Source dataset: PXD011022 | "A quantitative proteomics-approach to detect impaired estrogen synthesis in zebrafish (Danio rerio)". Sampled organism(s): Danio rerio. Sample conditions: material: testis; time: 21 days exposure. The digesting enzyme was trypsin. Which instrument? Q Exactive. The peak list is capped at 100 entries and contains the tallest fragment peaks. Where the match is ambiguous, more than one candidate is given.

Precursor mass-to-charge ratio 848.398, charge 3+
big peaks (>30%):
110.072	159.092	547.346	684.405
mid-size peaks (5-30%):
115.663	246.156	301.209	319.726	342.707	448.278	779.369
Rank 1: [TMT6plex]-AFVHWYVGEGMEEGEFAEAR (90%)
PTMs: a TMT 6/10/11-plex tag on the N-terminus | Intensity explained: 95% | Cleavages seen: 6 of 19 | Taxon: Danio rerio | Order not shown by the fragments: W5-E13, G14-E18, A19-R20
Peak assignments:
110.07: immonium H
159.09: immonium W
246.16: y2+
301.21: b1+
342.71: b4++
448.28: b2+
547.35: b3+
684.41: b4+
779.37: y7+